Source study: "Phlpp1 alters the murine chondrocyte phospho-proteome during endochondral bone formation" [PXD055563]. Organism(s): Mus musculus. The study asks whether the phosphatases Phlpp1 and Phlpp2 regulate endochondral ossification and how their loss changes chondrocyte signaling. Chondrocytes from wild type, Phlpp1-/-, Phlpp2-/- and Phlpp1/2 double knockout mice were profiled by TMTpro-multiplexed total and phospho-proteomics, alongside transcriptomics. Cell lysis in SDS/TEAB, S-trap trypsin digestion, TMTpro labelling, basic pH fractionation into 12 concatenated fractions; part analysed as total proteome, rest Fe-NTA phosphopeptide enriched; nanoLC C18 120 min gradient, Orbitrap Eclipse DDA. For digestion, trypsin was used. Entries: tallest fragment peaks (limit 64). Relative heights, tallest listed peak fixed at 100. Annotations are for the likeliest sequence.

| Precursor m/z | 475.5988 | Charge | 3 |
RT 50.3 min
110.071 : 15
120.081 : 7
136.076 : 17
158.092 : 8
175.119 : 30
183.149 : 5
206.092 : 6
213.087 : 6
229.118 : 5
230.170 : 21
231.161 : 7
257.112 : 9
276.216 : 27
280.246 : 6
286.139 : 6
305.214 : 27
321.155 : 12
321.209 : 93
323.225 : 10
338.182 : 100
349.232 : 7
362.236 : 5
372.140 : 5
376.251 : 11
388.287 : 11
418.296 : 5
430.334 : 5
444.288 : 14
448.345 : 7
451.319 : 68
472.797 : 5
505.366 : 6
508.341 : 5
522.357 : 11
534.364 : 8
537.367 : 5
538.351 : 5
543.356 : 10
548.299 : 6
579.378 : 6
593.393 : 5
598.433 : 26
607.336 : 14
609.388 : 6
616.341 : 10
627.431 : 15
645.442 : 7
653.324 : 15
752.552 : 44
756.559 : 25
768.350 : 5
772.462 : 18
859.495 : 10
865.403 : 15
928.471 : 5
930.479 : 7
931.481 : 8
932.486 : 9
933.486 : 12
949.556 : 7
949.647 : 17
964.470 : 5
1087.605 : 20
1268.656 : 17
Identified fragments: y1 +R at 175.119, y2 +Y at 338.182, y5 +SID at 653.324, y6 +D at 768.350, y7 +P at 865.403, y8 +V at 964.470, b1(2+) +[TMTpro]-R at 231.161, b4 +VPD at 772.462, b5 +S at 859.495, b7 +ID at 1087.605, y1-NH3 at 158.092, y2-NH3 at 321.155, b2-NH3 at 543.356, immonium Y at 136.076, intact tag at 305.214
Rank 1: [TMTpro]-RVPDSIDYR
Probability: 99%
Could also be: -
Modifications: a TMTpro tag on the N-terminus | Formula: C56[13C]7H102N16[15N]2O19 | Theoretical neutral mass: 1423.7744 Da | Mass error: +0.1 ppm | Intensity explained: 32% | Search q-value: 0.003 | Peptide ends: one end was not made by the enzyme | Residues the ladder does not order: I6-D7